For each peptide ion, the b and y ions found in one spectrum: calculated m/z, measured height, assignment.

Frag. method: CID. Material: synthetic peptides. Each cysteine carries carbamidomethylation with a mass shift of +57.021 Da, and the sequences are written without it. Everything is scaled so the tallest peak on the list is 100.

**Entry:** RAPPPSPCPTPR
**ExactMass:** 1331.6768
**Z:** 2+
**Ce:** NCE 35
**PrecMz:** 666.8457
Mz 228.146, abundance 19, ion b2
Mz 272.172, abundance 6, ion y2
Mz 325.198, abundance 1, ion b3
Mz 352.198, abundance 4, ion b7++
Mz 364.181, abundance 5, ion y6++
Mz 373.219, abundance 2, ion y3
Mz 407.697, abundance 4, ion y7++
Mz 422.251, abundance 1, ion b4
Mz 432.213, abundance 5, ion b8++
Mz 456.224, abundance 4, ion y8++
Mz 470.272, abundance 9, ion y4
Mz 480.740, abundance 3, ion b9++
Mz 504.750, abundance 23, ion y9++
Mz 519.304, abundance 4, ion b5
Mz 531.263, abundance 5, ion b10++
Mz 553.277, abundance 57, ion y10++
Mz 579.790, abundance 10, ion b11++
Mz 588.795, abundance 11, ion y11++
Mz 606.336, abundance 16, ion b6
Mz 630.303, abundance 11, ion y5
Mz 703.389, abundance 3, ion b7
Mz 727.356, abundance 69, ion y6
Mz 814.388, abundance 3, ion y7
Mz 863.419, abundance 24, ion b8
Mz 911.440, abundance 13, ion y8
Mz 960.472, abundance 2, ion b9
Mz 1008.493, abundance 12, ion y9
Mz 1061.520, abundance 28, ion b10
Mz 1105.546, abundance 100, ion y10
Mz 1158.572, abundance 6, ion b11
Mz 1176.583, abundance 40, ion y11

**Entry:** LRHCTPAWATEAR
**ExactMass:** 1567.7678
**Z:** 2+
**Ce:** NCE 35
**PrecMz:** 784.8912
Mz 246.156, abundance 63, ion y2
Mz 270.192, abundance 22, ion b2
Mz 367.185, abundance 3, ion y6++
Mz 375.199, abundance 6, ion y3
Mz 383.195, abundance 16, ion b6++
Mz 407.251, abundance 5, ion b3
Mz 451.230, abundance 4, ion y8++
Mz 476.246, abundance 9, ion y4
Mz 547.272, abundance 26, ion b9++
Mz 547.283, abundance 26, ion y5
Mz 567.282, abundance 14, ion b4
Mz 650.299, abundance 44, ion y11++
Mz 662.317, abundance 10, ion b11++
Mz 668.330, abundance 34, ion b5
Mz 697.835, abundance 23, ion b12++
Mz 733.363, abundance 19, ion y6
Mz 804.400, abundance 3, ion y7
Mz 836.420, abundance 17, ion b7
Mz 901.453, abundance 82, ion y8
Mz 1002.500, abundance 46, ion y9
Mz 1022.499, abundance 30, ion b8
Mz 1093.536, abundance 32, ion b9
Mz 1162.531, abundance 57, ion y10
Mz 1194.584, abundance 13, ion b10
Mz 1299.590, abundance 82, ion y11
Mz 1323.626, abundance 100, ion b11
Mz 1394.663, abundance 25, ion b12

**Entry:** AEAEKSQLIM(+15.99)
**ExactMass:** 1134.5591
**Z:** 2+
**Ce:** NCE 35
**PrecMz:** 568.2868
Mz 166.053, abundance 16, ion y1
Mz 201.087, abundance 10, ion b2
Mz 265.134, abundance 1, ion b5++
Mz 272.124, abundance 3, ion b3
Mz 279.137, abundance 22, ion y2
Mz 368.207, abundance 1, ion y6++
Mz 392.221, abundance 7, ion y3
Mz 401.167, abundance 8, ion b4
Mz 429.222, abundance 3, ion b8++
Mz 468.247, abundance 14, ion y8++
Mz 485.764, abundance 10, ion b9++
Mz 520.280, abundance 4, ion y4
Mz 529.262, abundance 6, ion b5
Mz 607.312, abundance 6, ion y5
Mz 616.294, abundance 4, ion b6
Mz 735.407, abundance 12, ion y6
Mz 744.352, abundance 13, ion b7
Mz 857.436, abundance 37, ion b8
Mz 864.450, abundance 7, ion y7
Mz 935.487, abundance 25, ion y8
Mz 970.520, abundance 100, ion b9

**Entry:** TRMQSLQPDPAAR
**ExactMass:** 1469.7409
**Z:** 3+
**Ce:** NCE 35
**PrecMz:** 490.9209
Mz 159.100, abundance 1, ion y3++
Mz 175.119, abundance 1, ion y1
Mz 195.102, abundance 1, ion b3++
Mz 207.627, abundance 1, ion y4++
Mz 246.156, abundance 1, ion y2
Mz 258.156, abundance 1, ion b2
Mz 259.131, abundance 1, ion b4++
Mz 313.666, abundance 46, ion y6++
Mz 317.193, abundance 1, ion y3
Mz 359.189, abundance 12, ion b6++
Mz 377.696, abundance 7, ion y7++
Mz 414.246, abundance 46, ion y4
Mz 423.219, abundance 100, ion b7++
Mz 434.238, abundance 3, ion y8++
Mz 471.745, abundance 3, ion b8++
Mz 477.754, abundance 2, ion y9++
Mz 517.255, abundance 3, ion b4
Mz 529.258, abundance 5, ion b9++
Mz 529.273, abundance 5, ion y5
Mz 604.287, abundance 5, ion b5
Mz 607.303, abundance 1, ion y11++
Mz 613.303, abundance 1, ion b11++
Mz 626.326, abundance 75, ion y6
Mz 648.822, abundance 1, ion b12++
Mz 685.354, abundance 1, ion y12++
Mz 717.371, abundance 7, ion b6
Mz 754.384, abundance 10, ion y7
Mz 845.430, abundance 20, ion b7
Mz 867.468, abundance 1, ion y8
Mz 954.500, abundance 1, ion y9
Mz 1057.510, abundance 1, ion b9

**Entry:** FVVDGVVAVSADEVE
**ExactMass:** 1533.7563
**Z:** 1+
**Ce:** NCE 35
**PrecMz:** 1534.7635
Mz 617.329, abundance 4, ion b6
Mz 649.268, abundance 3, ion y6
Mz 716.398, abundance 4, ion b7
Mz 748.336, abundance 3, ion y7
Mz 787.435, abundance 38, ion b8
Mz 819.373, abundance 8, ion y8
Mz 886.503, abundance 44, ion b9
Mz 918.441, abundance 11, ion y9
Mz 973.535, abundance 11, ion b10
Mz 1017.510, abundance 8, ion y10
Mz 1044.572, abundance 5, ion b11
Mz 1074.531, abundance 8, ion y11
Mz 1159.599, abundance 14, ion b12
Mz 1189.558, abundance 17, ion y12
Mz 1288.627, abundance 67, ion y13
Mz 1288.642, abundance 67, ion b13
Mz 1387.695, abundance 100, ion y14
Mz 1387.710, abundance 100, ion b14

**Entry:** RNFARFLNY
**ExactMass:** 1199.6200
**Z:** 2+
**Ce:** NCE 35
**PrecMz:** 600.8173
Mz 182.081, abundance 4, ion y1
Mz 245.132, abundance 2, ion b4++
Mz 271.151, abundance 5, ion b2
Mz 296.124, abundance 14, ion y2
Mz 323.183, abundance 23, ion b5++
Mz 392.211, abundance 2, ion y6++
Mz 396.717, abundance 14, ion b6++
Mz 409.208, abundance 4, ion y3
Mz 418.220, abundance 8, ion b3
Mz 453.259, abundance 34, ion b7++
Mz 465.745, abundance 3, ion y7++
Mz 489.257, abundance 22, ion b4
Mz 510.280, abundance 100, ion b8++
Mz 556.277, abundance 5, ion y4
Mz 645.358, abundance 10, ion b5
Mz 712.378, abundance 3, ion y5
Mz 783.415, abundance 12, ion y6
Mz 792.426, abundance 1, ion b6
Mz 905.510, abundance 2, ion b7
Mz 930.483, abundance 26, ion y7
Mz 1019.553, abundance 2, ion b8
Mz 1044.526, abundance 52, ion y8

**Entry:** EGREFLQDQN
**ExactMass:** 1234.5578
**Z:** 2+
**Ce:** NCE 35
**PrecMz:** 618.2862
Mz 187.071, abundance 1, ion b2
Mz 261.119, abundance 11, ion y2
Mz 310.145, abundance 1, ion b5++
Mz 343.172, abundance 8, ion b3
Mz 366.687, abundance 1, ion b6++
Mz 376.146, abundance 43, ion y3
Mz 430.717, abundance 4, ion b7++
Mz 472.215, abundance 14, ion b4
Mz 488.230, abundance 24, ion b8++
Mz 504.205, abundance 50, ion y4
Mz 525.254, abundance 3, ion y8++
Mz 552.259, abundance 100, ion b9++
Mz 553.765, abundance 4, ion y9++
Mz 732.367, abundance 60, ion b6
Mz 764.357, abundance 8, ion y6
Mz 860.426, abundance 87, ion b7
Mz 893.400, abundance 4, ion y7
Mz 975.453, abundance 34, ion b8
Mz 1049.501, abundance 1, ion y8
Mz 1103.512, abundance 12, ion b9

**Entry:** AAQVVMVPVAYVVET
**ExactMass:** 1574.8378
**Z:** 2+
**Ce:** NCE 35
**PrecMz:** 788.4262
Mz 249.108, abundance 1, ion y2
Mz 271.140, abundance 2, ion b3
Mz 348.177, abundance 2, ion y3
Mz 370.208, abundance 6, ion b4
Mz 447.245, abundance 4, ion y4
Mz 469.277, abundance 13, ion b5
Mz 600.317, abundance 30, ion b6
Mz 610.308, abundance 3, ion y5
Mz 681.345, abundance 4, ion y6
Mz 699.386, abundance 97, ion b7
Mz 796.439, abundance 1, ion b8
Mz 877.467, abundance 100, ion y8
Mz 895.507, abundance 4, ion b9
Mz 966.544, abundance 5, ion b10
Mz 976.535, abundance 26, ion y9
Mz 1107.575, abundance 11, ion y10
Mz 1129.607, abundance 9, ion b11
Mz 1206.644, abundance 8, ion y11
Mz 1228.676, abundance 7, ion b12
Mz 1305.712, abundance 1, ion y12
Mz 1327.744, abundance 10, ion b13
Mz 1456.787, abundance 1, ion b14